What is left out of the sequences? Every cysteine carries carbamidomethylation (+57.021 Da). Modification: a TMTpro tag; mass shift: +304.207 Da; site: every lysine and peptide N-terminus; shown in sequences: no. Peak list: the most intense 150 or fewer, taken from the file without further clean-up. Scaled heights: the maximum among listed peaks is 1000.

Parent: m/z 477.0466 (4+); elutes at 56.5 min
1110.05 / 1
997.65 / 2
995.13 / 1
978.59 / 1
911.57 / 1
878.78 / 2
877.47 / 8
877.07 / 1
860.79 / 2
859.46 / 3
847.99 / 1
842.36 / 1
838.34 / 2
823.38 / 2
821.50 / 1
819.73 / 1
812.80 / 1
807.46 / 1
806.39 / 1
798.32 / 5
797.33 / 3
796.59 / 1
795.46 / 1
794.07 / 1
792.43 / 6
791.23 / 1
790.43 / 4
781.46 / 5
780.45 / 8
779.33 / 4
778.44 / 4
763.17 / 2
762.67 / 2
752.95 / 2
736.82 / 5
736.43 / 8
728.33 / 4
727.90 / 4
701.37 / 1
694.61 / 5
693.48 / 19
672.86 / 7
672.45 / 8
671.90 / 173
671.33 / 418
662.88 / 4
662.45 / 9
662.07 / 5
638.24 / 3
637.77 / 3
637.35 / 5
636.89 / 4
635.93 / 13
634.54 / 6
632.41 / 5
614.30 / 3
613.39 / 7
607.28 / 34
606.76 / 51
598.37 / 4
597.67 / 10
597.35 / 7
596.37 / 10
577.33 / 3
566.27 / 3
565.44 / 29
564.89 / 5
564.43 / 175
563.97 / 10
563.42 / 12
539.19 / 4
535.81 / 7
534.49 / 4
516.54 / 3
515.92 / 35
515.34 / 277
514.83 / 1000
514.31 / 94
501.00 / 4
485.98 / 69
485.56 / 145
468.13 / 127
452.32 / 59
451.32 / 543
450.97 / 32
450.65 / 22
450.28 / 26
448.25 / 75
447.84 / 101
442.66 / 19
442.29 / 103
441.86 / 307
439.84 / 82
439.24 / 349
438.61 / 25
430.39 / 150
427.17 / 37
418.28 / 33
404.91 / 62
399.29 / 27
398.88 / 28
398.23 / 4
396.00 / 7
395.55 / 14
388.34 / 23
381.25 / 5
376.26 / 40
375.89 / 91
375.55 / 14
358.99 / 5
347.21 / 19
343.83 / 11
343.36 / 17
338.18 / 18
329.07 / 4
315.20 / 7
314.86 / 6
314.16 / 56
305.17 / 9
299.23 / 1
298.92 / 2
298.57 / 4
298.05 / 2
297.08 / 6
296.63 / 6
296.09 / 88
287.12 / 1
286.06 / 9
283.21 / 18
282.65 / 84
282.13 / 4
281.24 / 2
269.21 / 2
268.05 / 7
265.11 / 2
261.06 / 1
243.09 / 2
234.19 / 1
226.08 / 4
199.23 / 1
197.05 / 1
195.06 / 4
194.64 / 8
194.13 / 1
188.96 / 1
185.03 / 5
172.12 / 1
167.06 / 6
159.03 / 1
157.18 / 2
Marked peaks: 282.65 (y(2)^2+), 430.39 (y(5)-H2O^2+), 439.24 (y(5)^2+), 451.32 (y(1)), 452.32 (y(1) 13C), 468.13 (b(1)), 514.83 (b(4)^2+), 564.43 (y(2)), 606.76 (b(6)^2+), 671.33 (b(7)^2+)
Call: YAGKPSELK
Assignment confidence: very high
Mass error: +1.1 ppm
Share of listed intensity explained: 53%
Neutral mass: 1904.157 Da

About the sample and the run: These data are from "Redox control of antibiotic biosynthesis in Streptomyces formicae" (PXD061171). The biological material was derived from Streptomyces formicae. Sample details: material: whole-cell biomass; medium: SFM agar; time: 5 days growth. Digestion of the proteins employed trypsin. The fragmentation method was CID, and the measurements were made on Orbitrap Eclipse. Expect fragment mass errors of up to 0.5 m/z.